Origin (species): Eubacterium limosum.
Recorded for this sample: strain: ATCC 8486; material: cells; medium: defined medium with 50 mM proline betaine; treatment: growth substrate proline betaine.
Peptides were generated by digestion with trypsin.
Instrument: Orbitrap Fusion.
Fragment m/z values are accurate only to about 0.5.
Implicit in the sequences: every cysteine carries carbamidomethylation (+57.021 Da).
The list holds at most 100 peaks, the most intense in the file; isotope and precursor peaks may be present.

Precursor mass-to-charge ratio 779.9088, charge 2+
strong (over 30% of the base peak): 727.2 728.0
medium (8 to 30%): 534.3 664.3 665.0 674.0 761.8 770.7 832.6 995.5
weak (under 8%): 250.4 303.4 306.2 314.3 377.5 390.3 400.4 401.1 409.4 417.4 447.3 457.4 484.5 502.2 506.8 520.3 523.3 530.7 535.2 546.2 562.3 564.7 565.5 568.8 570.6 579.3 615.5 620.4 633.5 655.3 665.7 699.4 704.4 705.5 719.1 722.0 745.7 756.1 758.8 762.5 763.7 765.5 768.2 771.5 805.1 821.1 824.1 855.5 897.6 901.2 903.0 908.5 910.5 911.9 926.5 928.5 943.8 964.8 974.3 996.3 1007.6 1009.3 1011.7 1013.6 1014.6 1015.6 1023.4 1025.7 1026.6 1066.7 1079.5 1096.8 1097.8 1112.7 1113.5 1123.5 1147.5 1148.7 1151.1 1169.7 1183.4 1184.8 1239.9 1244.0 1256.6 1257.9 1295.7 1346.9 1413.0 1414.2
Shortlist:
#1 IVYSTYQAVSGSGVK | 99%
Elemental formula: C70H111N17O23
Precursor mass error: -0.5 ppm
Explained intensity: 51%
Cleavages seen: 10 of 14
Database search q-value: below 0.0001
Precursor neutral mass: 1557.803 Da
Residues whose order the peaks leave open: I1-V2, Y3-S4, G13-K15
Assignments:
727.2 → b6
674.0 → y13++
534.3 → y6
770.7 → prec-H2O++
995.5 → y10
665.0 → y13-H2O++
832.6 → y9
633.5 → y7
1346.9 → y13
447.3 → y5
1025.7 → b9
1096.8 → y11
615.5 → y7-H2O
1169.7 → b11
390.3 → y4
855.5 → b7
1097.8 → y11 iso1
926.5 → b8
1112.7 → b10
1295.7 → b13-H2O
704.4 → y8
1007.6 → b9-H2O
1256.6 → b12
1026.6 → b9 iso1
535.2 → y6 iso1